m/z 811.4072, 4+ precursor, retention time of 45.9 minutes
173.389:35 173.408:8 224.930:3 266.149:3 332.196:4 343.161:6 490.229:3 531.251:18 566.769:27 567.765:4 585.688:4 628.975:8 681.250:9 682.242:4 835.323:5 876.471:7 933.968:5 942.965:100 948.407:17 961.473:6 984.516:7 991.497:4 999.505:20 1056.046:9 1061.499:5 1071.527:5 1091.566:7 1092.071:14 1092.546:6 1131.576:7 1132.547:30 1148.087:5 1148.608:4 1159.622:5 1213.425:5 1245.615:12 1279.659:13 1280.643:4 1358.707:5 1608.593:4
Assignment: HDSDPEPGILALLPSGFVDHALFAQAMTHR
How sure: 90%
Chemical formula: C145H220N40O43S
Calculated monoisotopic mass: 3241.5979 Da
Bonds covered: 8 of 29
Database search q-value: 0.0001
Protein: Ribonuclease 3 (rnc, A0A0D8FVP9)
Assignments:
m/z 332.196: internal ALF
m/z 531.251: b10 2+
m/z 566.769: b11 2+
m/z 628.975: y17 3+
m/z 681.250: b6
m/z 835.323: b8
m/z 933.968: y17-H2O 2+
m/z 942.965: y17 2+
m/z 948.407: b9
m/z 961.473: y8
m/z 999.505: y18 2+
m/z 1056.046: y19 2+
m/z 1061.499: b10
m/z 1091.566: y20 2+
m/z 1092.071: y20 2+ 13C
m/z 1245.615: b12
m/z 1358.707: b13

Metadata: The analysed material came from Ferrimicrobium acidiphilum DSM 19497. Experimental condition: run type: fraction series; strain: DSM 19497; material: cells; fraction: basic reverse phase fraction 05. Proteins were subjected to digestion with trypsin. Mass spectrometer Orbitrap Fusion, fragmentation HCD.